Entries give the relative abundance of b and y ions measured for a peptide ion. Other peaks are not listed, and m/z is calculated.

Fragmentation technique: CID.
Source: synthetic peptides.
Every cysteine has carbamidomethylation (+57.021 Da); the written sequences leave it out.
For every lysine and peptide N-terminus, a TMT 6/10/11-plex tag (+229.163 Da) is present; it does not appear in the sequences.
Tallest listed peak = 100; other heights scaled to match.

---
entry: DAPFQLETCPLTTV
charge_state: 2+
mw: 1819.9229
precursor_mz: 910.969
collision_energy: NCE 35
data:
  320.182: 2  # y3
  345.197: 4  # b1
  416.234: 5  # b2
  513.287: 2  # b3
  530.318: 47  # y5
  660.355: 6  # b4
  690.349: 19  # y6
  788.414: 15  # b5
  791.397: 13  # y7
  901.498: 18  # b6
  920.439: 2  # y8
  1030.541: 24  # b7
  1033.523: 7  # y9
  1131.588: 28  # b8
  1161.582: 4  # y10
  1291.619: 100  # b9
  1405.703: 4  # y12
  1476.740: 1  # y13
  1501.756: 12  # b11

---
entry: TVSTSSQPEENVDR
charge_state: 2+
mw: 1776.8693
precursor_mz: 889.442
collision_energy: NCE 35
data:
  290.146: 2  # y2
  331.218: 24  # b1
  389.214: 2  # y3
  429.701: 2  # y7++
  430.286: 31  # b2
  503.257: 36  # y4
  517.318: 24  # b3
  618.366: 22  # b4
  632.300: 46  # y5
  705.398: 24  # b5
  761.342: 2  # y6
  792.430: 20  # b6
  858.395: 100  # y7
  920.489: 96  # b7
  986.454: 10  # y8
  1017.541: 1  # b8
  1073.486: 31  # y9
  1146.584: 39  # b9
  1160.518: 33  # y10
  1261.566: 34  # y11
  1275.627: 36  # b10
  1348.598: 66  # y12
  1389.670: 7  # b11
  1447.666: 44  # y13
  1488.738: 7  # b12
  1603.765: 87  # b13

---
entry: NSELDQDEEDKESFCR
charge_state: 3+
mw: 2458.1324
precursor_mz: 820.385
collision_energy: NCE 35
data:
  335.150: 2  # y2
  344.213: 2  # b1
  431.245: 6  # b2
  482.218: 6  # y3
  528.279: 86  # y6++
  560.288: 16  # b3
  569.250: 20  # y4
  585.792: 19  # y7++
  650.314: 15  # y8++
  673.372: 14  # b4
  698.293: 4  # y5
  714.835: 55  # y9++
  772.348: 7  # y10++
  788.399: 100  # b5
  836.378: 33  # y11++
  881.431: 17  # b11++
  893.891: 3  # y12++
  916.457: 7  # b6
  945.952: 29  # b12++
  950.433: 21  # y13++
  989.468: 6  # b13++
  1014.955: 2  # y14++
  1031.484: 30  # b7
  1055.551: 7  # y6
  1058.471: 8  # y15++
  1063.002: 5  # b14++
  1143.018: 38  # b15++
  1160.527: 5  # b8
  1289.569: 5  # b9
  1404.596: 23  # b10
  1428.663: 2  # y9

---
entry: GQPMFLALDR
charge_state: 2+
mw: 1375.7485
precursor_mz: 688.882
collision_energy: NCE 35
data:
  287.192: 24  # b1
  290.146: 2  # y2
  367.713: 1  # y6++
  403.230: 3  # y3
  415.250: 57  # b2
  474.267: 10  # y4
  512.303: 3  # b3
  545.789: 1  # y9++
  587.351: 10  # y5
  643.344: 32  # b4
  734.420: 9  # y6
  790.412: 47  # b5
  865.460: 5  # y7
  903.496: 36  # b6
  962.513: 100  # y8
  974.533: 37  # b7
  1087.617: 14  # b8
  1090.571: 7  # y9
  1202.644: 81  # b9

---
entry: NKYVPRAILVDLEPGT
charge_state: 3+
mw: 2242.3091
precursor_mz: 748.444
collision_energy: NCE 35
data:
  274.140: 13  # y3
  690.398: 12  # y13++
  757.485: 1  # b9++
  807.019: 7  # b10++
  864.534: 10  # b3
  921.074: 8  # b12++
  963.603: 1  # b4
  985.596: 100  # b13++
  1062.633: 2  # b15++

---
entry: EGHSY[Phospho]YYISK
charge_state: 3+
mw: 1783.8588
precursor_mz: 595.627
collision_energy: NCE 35
data:
  277.150: 2  # b3++
  288.700: 3  # y3++
  320.666: 4  # b4++
  359.213: 3  # b1
  370.231: 1  # y4++
  376.276: 31  # y1
  416.234: 2  # b2
  442.181: 59  # b5++
  451.763: 2  # y5++
  463.308: 91  # y2
  523.713: 100  # b6++
  553.293: 18  # b3
  573.278: 6  # y6++
  576.392: 57  # y3
  605.244: 46  # b7++
  616.794: 3  # y7++
  640.325: 3  # b4
  661.786: 16  # b8++
  685.323: 1  # y8++
  705.302: 10  # b9++
  713.834: 5  # y9++
  739.455: 21  # y4
  883.355: 2  # b5
  902.518: 14  # y5
  1046.418: 3  # b6
  1209.482: 2  # b7

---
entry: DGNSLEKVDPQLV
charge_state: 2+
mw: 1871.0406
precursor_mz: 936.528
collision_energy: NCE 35
data:
  345.197: 2  # b1
  456.282: 3  # y4
  601.843: 3  # b7++
  651.377: 4  # b8++
  708.890: 100  # b9++
  821.446: 10  # b11++
  845.420: 3  # b6
  877.988: 10  # b12++
  1027.635: 1  # y7
  1301.747: 2  # b8
  1416.773: 11  # b9
  1527.858: 2  # y12

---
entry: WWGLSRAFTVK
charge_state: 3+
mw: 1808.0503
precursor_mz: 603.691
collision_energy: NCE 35
data:
  376.276: 50  # y1
  416.250: 26  # b1
  475.344: 36  # y2
  508.287: 48  # b6++
  519.319: 5  # y7++
  543.806: 12  # b7++
  575.861: 24  # y8++
  576.392: 48  # y3
  617.340: 7  # b8++
  659.350: 19  # b3
  667.864: 14  # b9++
  697.411: 100  # y10++
  717.398: 26  # b10++
  723.460: 33  # y4
  772.434: 29  # b4
  794.497: 36  # y5
  859.466: 10  # b5